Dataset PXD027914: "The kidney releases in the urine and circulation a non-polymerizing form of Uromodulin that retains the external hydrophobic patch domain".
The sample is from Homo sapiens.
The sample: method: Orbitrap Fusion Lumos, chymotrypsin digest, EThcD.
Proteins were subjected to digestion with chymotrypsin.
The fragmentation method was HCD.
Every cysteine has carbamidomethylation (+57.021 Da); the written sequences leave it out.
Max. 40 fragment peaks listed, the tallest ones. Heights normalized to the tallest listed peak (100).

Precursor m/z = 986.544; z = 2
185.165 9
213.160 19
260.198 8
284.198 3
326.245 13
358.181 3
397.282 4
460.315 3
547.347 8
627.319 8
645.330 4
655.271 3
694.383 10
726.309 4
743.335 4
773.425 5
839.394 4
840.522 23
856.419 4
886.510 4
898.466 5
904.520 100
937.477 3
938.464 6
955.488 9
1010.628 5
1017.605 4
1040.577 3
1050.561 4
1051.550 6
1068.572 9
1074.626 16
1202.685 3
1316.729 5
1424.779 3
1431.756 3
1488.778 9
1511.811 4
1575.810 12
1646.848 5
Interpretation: LVLASGDNQGIPIM[Oxidation]SSIKL (almost certain)
Elemental formula: C86H150N22O28S
Theoretical neutral mass: 1971.0711 Da
Intensity explained: 91%
Neutral mass: 1971.073 Da
Cleavage: one end was not made by the enzyme
Peaks accounted for: y2 (260.20); y4 (460.32); y5 (547.35); y6 (694.38); y8 (904.52); y9 (1017.61); y10 (1074.63); y11 (1202.69); y12 (1316.73); y13 (1431.76); y14 (1488.78); y15 (1575.81); y16 (1646.85); b2 (213.16); b3 (326.25); b4 (397.28); b9 (898.47); b10 (955.49); b11 (1068.57); y8-CH4SO (840.52); y8-H2O (886.51); y10-CH4SO (1010.63); y14-CH4SO (1424.78); y15-CH4SO (1511.81); b10-H2O (937.48); b10-NH3 (938.46); b11-H2O (1050.56); b11-NH3 (1051.55); a2 (185.17); a11 (1040.58); int(VLA) (284.20); int(PIM[Oxidation]) (358.18); int(PIM[Oxidation]SSI) (645.33)